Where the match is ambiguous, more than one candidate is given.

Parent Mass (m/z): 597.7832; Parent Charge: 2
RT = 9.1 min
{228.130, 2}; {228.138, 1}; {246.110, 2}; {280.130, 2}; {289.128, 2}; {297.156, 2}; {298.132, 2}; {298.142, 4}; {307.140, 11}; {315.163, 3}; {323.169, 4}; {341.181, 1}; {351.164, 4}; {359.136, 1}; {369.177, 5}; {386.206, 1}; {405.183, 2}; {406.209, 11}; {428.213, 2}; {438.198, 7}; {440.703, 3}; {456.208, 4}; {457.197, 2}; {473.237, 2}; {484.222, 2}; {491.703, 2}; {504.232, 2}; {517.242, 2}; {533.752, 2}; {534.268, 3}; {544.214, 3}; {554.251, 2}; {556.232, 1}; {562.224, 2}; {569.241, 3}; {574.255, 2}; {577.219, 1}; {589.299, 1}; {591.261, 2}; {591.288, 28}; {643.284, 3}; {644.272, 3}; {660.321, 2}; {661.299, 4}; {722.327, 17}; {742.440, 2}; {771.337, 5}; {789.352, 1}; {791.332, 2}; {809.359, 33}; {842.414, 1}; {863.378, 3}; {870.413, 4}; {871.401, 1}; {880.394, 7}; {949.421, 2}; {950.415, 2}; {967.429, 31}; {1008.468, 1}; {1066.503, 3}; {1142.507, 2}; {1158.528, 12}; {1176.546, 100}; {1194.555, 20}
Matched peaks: b2 228.130 | b3-18 297.156 | b3-17 298.142 | y2 307.140 | b3 315.163 | b4-17 369.177 | b4 386.206 | y7^2 405.183 | y3 406.209 | y8^2 440.703 | b5-17 456.208 | b5 473.237 | y9^2 484.222 | y4-17 517.242 | y10^2 533.752 | y4 534.268 | y5-17 574.255 | y5 591.288 | b7-18 643.284 | b7-17 644.272 | b7 661.299 | y6 722.327 | b8-18 771.337 | b8 789.352 | y7 809.359 | y8-17 863.378 | b9-18 870.413 | b9-17 871.401 | y8 880.394 | y9-18 949.421 | y9-17 950.415 | y9 967.429 | y10 1066.503 | parent 1194.555
Top candidate: QVSASMGQVC[Carbamidomethyl]K, 99%
Modifications: carbamidomethylation on C10
Elemental formula: C47H83N15O17S2
Mass error: -1.2 ppm
Bonds covered: 9 of 10
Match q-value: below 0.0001
Protein's organism: Saccharomyces cerevisiae
Residues whose order the peaks leave open: C10-K11

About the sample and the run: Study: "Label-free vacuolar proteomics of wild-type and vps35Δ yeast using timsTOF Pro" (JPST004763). Taxonomy: Saccharomyces cerevisiae. Experimental condition: strain: BY4741; material: isolated vacuoles; genotype: vps35 deletion; time: stationary phase. Digested with trypsin. Source instrument: timsTOF Pro.